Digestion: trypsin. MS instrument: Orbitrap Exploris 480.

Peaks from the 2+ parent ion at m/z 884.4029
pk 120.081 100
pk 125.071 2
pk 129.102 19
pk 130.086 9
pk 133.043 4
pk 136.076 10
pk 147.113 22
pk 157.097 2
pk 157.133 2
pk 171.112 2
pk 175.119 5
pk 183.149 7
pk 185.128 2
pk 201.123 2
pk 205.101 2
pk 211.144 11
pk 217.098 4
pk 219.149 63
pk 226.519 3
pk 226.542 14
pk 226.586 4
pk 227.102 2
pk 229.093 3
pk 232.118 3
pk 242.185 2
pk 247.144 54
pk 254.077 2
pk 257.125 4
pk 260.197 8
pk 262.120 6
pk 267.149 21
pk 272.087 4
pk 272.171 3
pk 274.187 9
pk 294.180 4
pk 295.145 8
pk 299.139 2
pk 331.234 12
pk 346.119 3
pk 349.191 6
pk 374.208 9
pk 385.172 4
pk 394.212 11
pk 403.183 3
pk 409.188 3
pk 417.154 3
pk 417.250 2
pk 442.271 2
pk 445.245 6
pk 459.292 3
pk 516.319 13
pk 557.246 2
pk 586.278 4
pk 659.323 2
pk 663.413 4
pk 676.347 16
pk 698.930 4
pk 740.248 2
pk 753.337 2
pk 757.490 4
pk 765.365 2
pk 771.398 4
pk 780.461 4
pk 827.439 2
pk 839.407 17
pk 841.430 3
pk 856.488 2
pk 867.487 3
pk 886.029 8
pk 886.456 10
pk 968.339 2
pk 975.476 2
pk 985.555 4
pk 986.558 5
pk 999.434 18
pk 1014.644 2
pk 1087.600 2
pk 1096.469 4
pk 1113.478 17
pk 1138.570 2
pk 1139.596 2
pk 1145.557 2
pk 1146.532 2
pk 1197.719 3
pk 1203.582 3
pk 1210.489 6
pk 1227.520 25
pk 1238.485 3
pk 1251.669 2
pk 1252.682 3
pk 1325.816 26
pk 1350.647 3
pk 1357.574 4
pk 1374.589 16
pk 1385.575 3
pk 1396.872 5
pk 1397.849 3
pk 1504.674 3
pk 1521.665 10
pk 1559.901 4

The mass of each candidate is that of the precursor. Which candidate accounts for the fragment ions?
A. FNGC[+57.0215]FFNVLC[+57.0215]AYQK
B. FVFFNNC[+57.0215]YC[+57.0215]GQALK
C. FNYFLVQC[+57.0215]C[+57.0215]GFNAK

Answer: B
Counting the matched b and y ions gives 2 for A, 15 for B and 2 for C.

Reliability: 99%
Annotation: 120.08 = F immonium, 129.10 = y1-H2O, 130.09 = y1-NH3, 133.04 = C(cam) immonium, 136.08 = Y immonium, 147.11 = y1, 157.13 = internal-AL-CO, 185.13 = internal-AL, 219.15 = a2, 229.09 = internal-NN, 242.19 = y2-H2O, 247.14 = b2, 257.13 = internal-GQA, 260.20 = y2, 262.12 = internal-FN, 267.15 = internal-FF-CO, 295.15 = internal-FF, 331.23 = y3, 346.12 = internal-C[+57.0215]GQ, 394.21 = b3, 409.19 = internal-FFN, 417.15 = internal-C[+57.0215]GQA, 442.27 = y4-NH3, 459.29 = y4, 516.32 = y5, 557.25 = y9++, 659.32 = y6-NH3, 676.35 = y6, 839.41 = y7, 999.43 = y8, 1113.48 = y9, 1210.49 = y10-NH3, 1227.52 = y10, 1357.57 = y11-NH3, 1374.59 = y11, 1521.67 = y12